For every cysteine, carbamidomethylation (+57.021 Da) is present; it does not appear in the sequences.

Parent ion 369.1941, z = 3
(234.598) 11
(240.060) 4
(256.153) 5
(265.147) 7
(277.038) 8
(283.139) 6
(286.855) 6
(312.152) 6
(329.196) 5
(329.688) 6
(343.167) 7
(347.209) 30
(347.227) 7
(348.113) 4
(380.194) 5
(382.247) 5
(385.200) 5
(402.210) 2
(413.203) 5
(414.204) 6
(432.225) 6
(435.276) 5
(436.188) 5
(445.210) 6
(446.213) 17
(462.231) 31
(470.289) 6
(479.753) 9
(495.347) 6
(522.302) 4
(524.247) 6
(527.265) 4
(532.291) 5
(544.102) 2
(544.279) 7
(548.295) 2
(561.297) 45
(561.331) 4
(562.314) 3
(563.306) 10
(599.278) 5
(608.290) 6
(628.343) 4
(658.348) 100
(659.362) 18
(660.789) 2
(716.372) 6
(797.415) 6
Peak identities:
347.209	y3 +TAR
462.231	y4 +D
561.297	y5 +V
658.348	y6 +P
479.753	y9^2+ +DGK
380.194	b7^2+
329.196	y3-H2O
445.210	y4-NH3
544.279	y5-NH3
527.265	b5-H2O
382.247	int GKPV
413.203	int PVDT
Proposed peptides:
1. FDGKPVDTAR (confidence 0.99)
PTMs: none; Theoretical neutral mass: 1104.5564 Da; Explained intensity: 54%; Backbone bonds with an ion: 5 of 9; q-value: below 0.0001; Taxon: Brucella abortus; Observed mass: 1104.560 Da; Residues whose order the peaks leave open: D2-K4, T8-R10

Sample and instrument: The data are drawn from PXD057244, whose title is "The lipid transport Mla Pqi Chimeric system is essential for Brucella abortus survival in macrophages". The material is from Brucella abortus. The sample: material: cell lysate; extract: Strep-tag affinity pull-down of MpcA (MagStrep XT beads). Cleavage enzyme: trypsin. The instrument was timsTOF Pro.